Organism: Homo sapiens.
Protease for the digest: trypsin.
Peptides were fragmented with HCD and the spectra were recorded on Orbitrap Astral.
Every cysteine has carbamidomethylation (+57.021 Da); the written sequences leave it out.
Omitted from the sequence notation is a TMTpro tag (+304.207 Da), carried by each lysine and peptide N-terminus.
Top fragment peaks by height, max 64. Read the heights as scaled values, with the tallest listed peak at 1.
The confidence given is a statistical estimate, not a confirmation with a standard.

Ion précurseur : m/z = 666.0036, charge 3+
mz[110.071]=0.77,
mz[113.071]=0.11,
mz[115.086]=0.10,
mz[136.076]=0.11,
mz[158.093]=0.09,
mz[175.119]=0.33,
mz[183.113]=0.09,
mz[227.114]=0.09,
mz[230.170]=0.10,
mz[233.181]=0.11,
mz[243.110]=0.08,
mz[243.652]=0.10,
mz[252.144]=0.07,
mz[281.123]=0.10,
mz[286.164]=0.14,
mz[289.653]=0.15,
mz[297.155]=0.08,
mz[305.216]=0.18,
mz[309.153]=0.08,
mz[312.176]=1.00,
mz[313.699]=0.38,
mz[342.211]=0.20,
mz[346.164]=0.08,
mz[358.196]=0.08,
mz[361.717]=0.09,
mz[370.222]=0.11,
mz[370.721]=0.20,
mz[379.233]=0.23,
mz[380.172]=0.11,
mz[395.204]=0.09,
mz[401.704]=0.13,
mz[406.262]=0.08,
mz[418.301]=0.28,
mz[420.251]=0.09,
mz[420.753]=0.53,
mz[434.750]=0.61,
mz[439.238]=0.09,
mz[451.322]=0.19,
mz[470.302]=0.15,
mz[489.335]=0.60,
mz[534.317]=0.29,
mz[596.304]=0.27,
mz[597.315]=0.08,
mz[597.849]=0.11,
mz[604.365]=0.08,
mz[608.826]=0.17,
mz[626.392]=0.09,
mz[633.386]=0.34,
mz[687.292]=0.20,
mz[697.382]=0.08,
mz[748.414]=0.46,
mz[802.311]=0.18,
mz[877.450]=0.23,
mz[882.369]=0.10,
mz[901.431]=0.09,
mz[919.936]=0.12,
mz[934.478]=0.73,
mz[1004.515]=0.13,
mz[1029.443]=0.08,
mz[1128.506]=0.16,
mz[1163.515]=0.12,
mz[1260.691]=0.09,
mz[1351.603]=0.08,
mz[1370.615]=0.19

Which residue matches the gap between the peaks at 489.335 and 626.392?
Gap of 137.057 observed, consistent with residue mass 137.059 for histidine (H).

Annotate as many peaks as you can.
175.119 y1+ +R, 312.176 y2+ +H, 687.292 y5+ +MED, 802.311 y6+ +D, 1029.443 y8+ +NL, 1128.506 y9+ +V, 1370.615 y12+ +GGQ, 418.301 b1+ +L, 489.335 b2+ +A, 626.392 b3+ +H, 313.699 b3++, 342.211 b4++ +G, 370.721 b5++ +G, 434.750 b6++ +Q, 597.849 b9++ +VNL, 158.093 y1-NH3+, 361.717 b5-H2O++, 243.110 int GGQ, 110.071 immonium H, 305.216 tag ion

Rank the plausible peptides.
LAHGGQVNLDMEDHR (secure)

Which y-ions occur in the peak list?
y1, y2, y5, y6, y8, y9 and y12.

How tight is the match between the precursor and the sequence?
The computed m/z is 666.0045; the error is therefore -1.4 ppm.